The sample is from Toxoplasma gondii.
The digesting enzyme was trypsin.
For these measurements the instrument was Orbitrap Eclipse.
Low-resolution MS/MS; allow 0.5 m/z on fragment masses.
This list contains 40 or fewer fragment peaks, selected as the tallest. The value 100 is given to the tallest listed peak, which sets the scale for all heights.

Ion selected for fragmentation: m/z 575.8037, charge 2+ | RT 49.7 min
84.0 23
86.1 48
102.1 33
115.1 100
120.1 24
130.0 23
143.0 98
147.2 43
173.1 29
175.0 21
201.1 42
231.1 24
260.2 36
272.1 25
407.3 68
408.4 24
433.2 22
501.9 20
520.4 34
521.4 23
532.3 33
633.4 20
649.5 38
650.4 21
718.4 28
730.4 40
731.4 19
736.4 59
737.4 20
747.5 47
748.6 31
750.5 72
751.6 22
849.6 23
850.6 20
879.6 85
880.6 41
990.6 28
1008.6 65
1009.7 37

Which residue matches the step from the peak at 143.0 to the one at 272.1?
The match is glutamate (E): gap 129.1, residue mass 129.0.

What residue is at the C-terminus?
Lysine (K).

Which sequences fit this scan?
AAEETEIFLK, probability 99%

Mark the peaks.
imm(L/I) = 86.1 | a2 = 115.1 | imm(F) = 120.1 | b2 = 143.0 | y1 = 147.2 | y2 = 260.2 | b3 = 272.1 | y3 = 407.3 | y3 iso1 = 408.4 | y4 = 520.4 | y5 = 649.5 | y6 = 750.5 | y6 iso1 = 751.6 | y7 = 879.6 | y7 iso1 = 880.6 | y8-H2O = 990.6 | y8 = 1008.6 | y8 iso1 = 1009.7

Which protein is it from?
Uncharacterized protein (TGME49_246720, A0A125YIW9), residues 374 to 383.